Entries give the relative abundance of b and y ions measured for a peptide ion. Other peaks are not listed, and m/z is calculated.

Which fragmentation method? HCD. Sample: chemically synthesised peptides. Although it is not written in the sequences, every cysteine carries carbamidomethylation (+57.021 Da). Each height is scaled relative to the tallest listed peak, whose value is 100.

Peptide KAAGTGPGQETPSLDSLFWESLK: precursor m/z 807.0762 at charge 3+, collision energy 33
147.1128:33 y(1),200.1394:16 b(2),260.1969:14 y(2),271.1765:15 b(3),
347.2289:42 y(3),384.7036:15 b(9) 2+,429.2456:19 b(5),449.2249:22 b(10) 2+,
476.2715:32 y(4),486.2671:40 b(6),499.7487:26 b(11) 2+,640.3413:21 b(8),
662.3508:76 y(5),711.3692:70 y(12) 2+,761.8930:11 y(13) 2+,768.3999:59 b(9),
809.4192:94 y(6),879.4388:14 b(18) 2+,897.4424:67 b(10),922.5033:54 y(7),
998.4902:90 b(11),1009.5353:54 y(8),1124.5623:79 y(9),1237.6464:33 y(10),
1324.6783:37 y(11),1421.7311:100 y(12)

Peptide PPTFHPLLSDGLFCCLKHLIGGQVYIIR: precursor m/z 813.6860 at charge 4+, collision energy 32
175.1190:40 y(1),195.1128:6 b(2),288.2030:12 y(2),290.6476:18 b(5) 2+,
296.1605:6 b(3),339.1739:26 b(6) 2+,395.7159:89 b(7) 2+,401.2871:9 y(3),
443.2289:12 b(4),452.2580:43 b(8) 2+,495.7740:14 b(9) 2+,553.2875:35 b(10) 2+,
564.3504:37 y(4),580.2878:97 b(5),581.7982:71 b(11) 2+,634.8773:15 y(11) 2+,
638.3402:19 b(12) 2+,659.6902:13 y(16) 3+,663.4188:18 y(5),677.3406:5 b(6),
697.3849:5 y(17) 3+,707.6851:15 b(18) 3+,711.8745:10 b(13) 2+,716.3921:11 y(18) 3+,
745.3798:14 b(19) 3+,755.4669:5 y(13) 2+,783.0745:9 b(20) 3+,783.7451:7 y(20) 3+,
790.4246:22 b(7),821.4398:6 y(21) 3+,835.4822:15 y(14) 2+,848.4988:20 y(7),
891.4854:20 y(23) 3+,903.5087:15 b(8),905.5203:100 y(8),915.4975:48 y(15) 2+,
989.0317:51 y(16) 2+,990.5407:17 b(9),1018.6044:56 y(9),1052.2279:17 y(27) 3+,
1074.0845:25 y(18) 2+,1105.5676:15 b(10),1162.5891:22 b(11),1175.1139:39 y(20) 2+,
1231.6560:30 y(21) 2+,1268.7473:20 y(11),1275.6732:17 b(12),1336.7244:8 y(23) 2+

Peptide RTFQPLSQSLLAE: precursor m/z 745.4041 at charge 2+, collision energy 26
148.0604:31 y(1),219.0975:61 y(2),258.1561:1 b(2),332.1816:24 y(3),
372.2136:6 b(6) 2+,405.2245:6 b(3),415.7296:5 b(7) 2+,445.2657:3 y(4),
479.7589:8 b(8) 2+,523.2749:76 b(9) 2+,532.2977:4 y(5),533.2831:77 b(4),
579.8170:45 b(10) 2+,630.3358:2 b(5),636.3589:61 b(11) 2+,660.3563:3 y(6),
671.8775:30 b(12) 2+,743.4199:37 b(6),747.3883:3 y(7),830.4519:18 b(7),
957.5251:15 y(9),958.5105:27 b(8),1045.5425:36 b(9),1158.6266:100 b(10),
1271.7107:48 b(11),1342.7478:4 b(12)

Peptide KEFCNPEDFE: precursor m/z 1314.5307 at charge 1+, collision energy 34
148.0604:3 y(1),258.1448:13 b(2),295.1288:7 y(2),405.2133:18 b(3),
410.1558:6 y(3),539.1984:3 y(4),565.2439:51 b(4),636.2512:100 y(5),
679.2868:72 b(5),750.2941:13 y(6),776.3396:12 b(6),905.3822:23 b(7),
910.3247:5 y(7),1020.4091:52 b(8),1057.3932:3 y(8),1167.4775:17 b(9)